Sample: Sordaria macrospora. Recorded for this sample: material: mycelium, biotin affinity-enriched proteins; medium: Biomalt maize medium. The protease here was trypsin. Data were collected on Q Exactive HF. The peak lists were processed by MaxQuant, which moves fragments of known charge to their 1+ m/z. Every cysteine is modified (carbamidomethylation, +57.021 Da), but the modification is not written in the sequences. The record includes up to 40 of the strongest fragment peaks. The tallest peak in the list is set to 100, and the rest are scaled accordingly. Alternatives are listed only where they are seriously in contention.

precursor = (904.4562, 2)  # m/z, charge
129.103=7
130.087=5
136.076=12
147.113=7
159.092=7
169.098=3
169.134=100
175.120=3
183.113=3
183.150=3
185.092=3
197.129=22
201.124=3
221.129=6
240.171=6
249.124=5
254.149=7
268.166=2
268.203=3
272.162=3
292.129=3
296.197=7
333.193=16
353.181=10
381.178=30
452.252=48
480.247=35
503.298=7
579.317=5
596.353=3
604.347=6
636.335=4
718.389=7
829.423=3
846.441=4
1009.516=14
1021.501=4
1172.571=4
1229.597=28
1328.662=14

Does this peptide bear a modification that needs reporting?
Yes, the peptide has cyclisation to pyroglutamate on the N-terminus.

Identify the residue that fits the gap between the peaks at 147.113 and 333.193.
The residue mass of tryptophan (W) is 186.079, which matches the gap of 186.080.

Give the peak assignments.
y1-H2O (129.103); y1-NH3 (130.087); immonium Y (136.076); y1 (147.113); immonium W (159.092); internal-AP (169.098); internal-PV-CO (169.134); a2 (185.092); internal-PV (197.129); internal-TGI-H2O (254.149); internal-APV (268.166); internal-TGI (272.162); internal-YQ (292.129); internal-PVV (296.197); y2 (333.193); a4 (353.181); b4 (381.178); a5 (452.252); b5 (480.247); y4 (503.298); b6 (579.317); y5 (604.347); b7 (636.335); y6 (718.389); y7-NH3 (829.423); y7 (846.441); y8 (1009.516); y9 (1172.571); y10 (1229.597); y11 (1328.662)

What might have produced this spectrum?
1) [Gln->pyro-Glu]-QTAPVVGYYQNTGIWK (0.95)

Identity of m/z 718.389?
m/z: 718.389 | Ion: y6 | Description: the last 6 residues (NTGIWK), charge 1+

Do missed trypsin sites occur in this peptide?
Missed cleavages: none.

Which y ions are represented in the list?
y1, y2, y4, y5, y6, y7, y8, y9, y10 and y11.